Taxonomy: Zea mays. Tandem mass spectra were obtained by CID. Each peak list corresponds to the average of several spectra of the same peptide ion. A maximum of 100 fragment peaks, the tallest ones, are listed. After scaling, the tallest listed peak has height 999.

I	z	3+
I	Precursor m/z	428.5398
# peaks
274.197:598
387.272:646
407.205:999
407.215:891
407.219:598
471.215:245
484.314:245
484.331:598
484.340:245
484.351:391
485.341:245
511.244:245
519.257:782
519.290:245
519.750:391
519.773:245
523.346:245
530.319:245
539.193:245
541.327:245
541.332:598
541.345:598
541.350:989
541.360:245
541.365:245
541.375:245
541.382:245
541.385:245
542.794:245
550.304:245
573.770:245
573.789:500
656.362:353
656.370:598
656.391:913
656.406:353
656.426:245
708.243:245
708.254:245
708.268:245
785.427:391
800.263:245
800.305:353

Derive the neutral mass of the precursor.
(m/z − 1.00728) × 3 = 1282.598 Da.

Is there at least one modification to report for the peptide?
Yes, this peptide carries oxidation on M1.

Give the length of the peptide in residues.
Residue count: 11.

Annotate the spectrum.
{"274.197": "y2", "387.272": "y3", "407.215": "precursor-CH4SO^3", "484.331": "y4", "485.341": "y4 M+1", "519.257": "y9^2", "519.750": "y9^2 M+1", "541.345": "y5", "656.370": "y6", "785.427": "y7", "800.305": "b7"}

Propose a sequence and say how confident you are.
M(ox)VDHEDGPLVR
ID confidence: secure
Not ruled out: none close

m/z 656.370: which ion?
m/z 656.370 is assigned as y6, that is, the last 6 residues (DGPLVR), charge 1+.

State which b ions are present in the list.
b7.

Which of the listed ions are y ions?
y2, y3, y4, y5, y6, y7 and y9.